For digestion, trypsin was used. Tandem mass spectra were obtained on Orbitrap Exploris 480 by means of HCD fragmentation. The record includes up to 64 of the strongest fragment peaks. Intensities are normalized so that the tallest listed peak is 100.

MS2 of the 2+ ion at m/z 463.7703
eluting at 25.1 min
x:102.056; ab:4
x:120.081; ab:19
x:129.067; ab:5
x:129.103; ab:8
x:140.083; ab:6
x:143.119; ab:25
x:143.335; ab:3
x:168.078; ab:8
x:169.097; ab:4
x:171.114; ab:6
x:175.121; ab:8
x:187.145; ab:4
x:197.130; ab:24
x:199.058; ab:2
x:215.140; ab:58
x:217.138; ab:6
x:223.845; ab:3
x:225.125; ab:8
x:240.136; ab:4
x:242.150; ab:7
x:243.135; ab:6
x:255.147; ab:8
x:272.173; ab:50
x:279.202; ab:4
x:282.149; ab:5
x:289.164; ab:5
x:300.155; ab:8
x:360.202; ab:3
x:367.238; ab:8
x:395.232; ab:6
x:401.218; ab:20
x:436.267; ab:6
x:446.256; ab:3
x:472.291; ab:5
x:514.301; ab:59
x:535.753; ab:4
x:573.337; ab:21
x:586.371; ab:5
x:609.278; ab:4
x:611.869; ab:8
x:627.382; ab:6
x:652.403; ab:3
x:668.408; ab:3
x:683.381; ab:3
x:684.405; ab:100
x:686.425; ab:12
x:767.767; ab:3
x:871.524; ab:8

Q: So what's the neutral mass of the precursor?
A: 925.526 Da, i.e. (m/z − 1.00728) × 2.

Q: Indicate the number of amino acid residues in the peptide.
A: 8 residues.

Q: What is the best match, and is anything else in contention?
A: EIGLLEPR (0.99)

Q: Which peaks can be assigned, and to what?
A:
a1: 102.056
int IG-CO: 143.119
int IG: 171.114
y1: 175.121
a2: 215.140
b2-H2O: 225.125
b2: 243.135
y2-NH3: 255.147
y2: 272.173
b3-H2O: 282.149
b3: 300.155
b4-H2O: 395.232
y3: 401.218
y4: 514.301
y5: 627.382
y6: 684.405

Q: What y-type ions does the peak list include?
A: y1, y2, y3, y4, y5 and y6.

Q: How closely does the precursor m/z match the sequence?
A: Calculated m/z: 463.7689; error: +3.0 ppm.